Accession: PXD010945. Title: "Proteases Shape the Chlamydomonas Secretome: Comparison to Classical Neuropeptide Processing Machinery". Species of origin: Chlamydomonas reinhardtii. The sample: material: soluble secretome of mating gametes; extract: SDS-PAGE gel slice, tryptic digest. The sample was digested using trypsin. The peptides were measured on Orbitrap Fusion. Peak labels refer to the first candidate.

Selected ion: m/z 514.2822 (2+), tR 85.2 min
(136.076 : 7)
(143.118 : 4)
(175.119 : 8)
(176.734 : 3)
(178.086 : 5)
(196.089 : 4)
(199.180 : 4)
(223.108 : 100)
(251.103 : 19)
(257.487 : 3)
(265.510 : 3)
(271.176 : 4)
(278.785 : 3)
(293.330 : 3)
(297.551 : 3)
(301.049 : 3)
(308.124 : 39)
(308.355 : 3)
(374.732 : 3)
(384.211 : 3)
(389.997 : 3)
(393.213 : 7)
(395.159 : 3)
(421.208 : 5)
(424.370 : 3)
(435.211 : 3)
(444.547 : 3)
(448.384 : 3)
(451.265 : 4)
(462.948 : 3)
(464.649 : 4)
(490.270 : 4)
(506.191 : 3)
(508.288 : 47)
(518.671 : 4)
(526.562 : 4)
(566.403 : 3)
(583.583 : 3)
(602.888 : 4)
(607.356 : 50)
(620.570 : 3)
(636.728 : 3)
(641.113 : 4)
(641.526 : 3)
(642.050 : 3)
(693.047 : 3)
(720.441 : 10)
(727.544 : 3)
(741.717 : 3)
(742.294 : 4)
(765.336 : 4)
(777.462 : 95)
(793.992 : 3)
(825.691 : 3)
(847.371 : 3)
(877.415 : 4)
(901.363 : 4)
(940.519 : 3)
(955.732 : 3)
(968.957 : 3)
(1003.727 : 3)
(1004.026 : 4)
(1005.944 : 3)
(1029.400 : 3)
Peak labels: 175.12: y1 +R, 451.27: y3 +YL, 508.29: y4 +G, 607.36: y5 +V, 720.44: y6 +L, 777.46: y7 +G, 940.52: y8 +Y, 251.10: b2 +SY, 308.12: b3 +G, 421.21: b4 +L, 271.18: y2-NH3, 223.11: a2, 393.21: a4, 136.08: imm(Y)
Rank 1: SYGLVGYLR - 99%
Mods: none | Molecular formula: C48H74N12O13 | Calculated monoisotopic mass: 1026.5498 Da | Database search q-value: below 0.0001 | Protein: NEDD8-activating enzyme E1 regulatory subunit (CHLRE_01g002350v5, A0A2K3E4R9) | Position in protein: 155-163 | Species: Chlamydomonas reinhardtii | Observed mass: 1026.550 Da | Order not shown by the fragments: Y7-L8